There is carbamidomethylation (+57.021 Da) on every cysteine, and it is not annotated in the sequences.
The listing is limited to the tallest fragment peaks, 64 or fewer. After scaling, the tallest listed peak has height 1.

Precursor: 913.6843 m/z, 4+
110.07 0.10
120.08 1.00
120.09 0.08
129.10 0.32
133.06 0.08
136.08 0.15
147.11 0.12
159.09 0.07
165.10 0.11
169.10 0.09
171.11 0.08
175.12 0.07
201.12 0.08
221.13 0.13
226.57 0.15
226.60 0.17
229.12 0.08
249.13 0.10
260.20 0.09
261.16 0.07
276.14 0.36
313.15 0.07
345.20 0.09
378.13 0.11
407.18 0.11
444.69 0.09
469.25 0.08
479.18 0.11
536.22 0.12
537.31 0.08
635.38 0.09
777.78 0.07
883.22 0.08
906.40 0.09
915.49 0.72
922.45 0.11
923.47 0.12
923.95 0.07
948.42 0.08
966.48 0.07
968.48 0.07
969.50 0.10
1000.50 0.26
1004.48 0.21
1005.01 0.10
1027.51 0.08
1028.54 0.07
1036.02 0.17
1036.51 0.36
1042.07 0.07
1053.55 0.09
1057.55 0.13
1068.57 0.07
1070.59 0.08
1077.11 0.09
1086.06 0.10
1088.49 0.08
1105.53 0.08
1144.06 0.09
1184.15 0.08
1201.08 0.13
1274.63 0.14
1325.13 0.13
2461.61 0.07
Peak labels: y1 = 147.11, y2 = 260.20, y5 = 635.38, y15²⁺ = 922.45, y17²⁺ = 1000.50, y18²⁺ = 1036.02, b2 = 276.14, b3 = 407.18, b4 = 536.22, y1-H2O = 129.10, b10-NH3 = 1088.49, internal PNT = 313.15, internal FDD = 378.13, internal PNTGV = 469.25, internal TFDD = 479.18, imm(F) = 120.08
Candidate peptides: {"FQMEPNTGVTFDDVAGVDEAKQDFM[+15.9949]EVVEFLK": "strong"}
Modified residues: oxidation on M25 | Calculated monoisotopic mass: 3650.6797 Da | Mass error: +7.8 ppm | Cleavages seen: 9 of 31 | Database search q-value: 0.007 | Measured neutral mass: 3650.708 Da | Stretches of unproven order: F1-Q2, P5-V14, G16-V17, D18-V27, V28-F30

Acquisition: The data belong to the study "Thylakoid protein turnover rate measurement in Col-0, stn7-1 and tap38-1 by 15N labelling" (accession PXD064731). The origin of the sample is Arabidopsis thaliana. Experimental condition: strain: Col-0; genotype: wild type; treatment: 15N metabolic labelling. The proteins had been digested by trypsin. Tandem mass spectra were obtained on Orbitrap Exploris 240 by means of HCD fragmentation.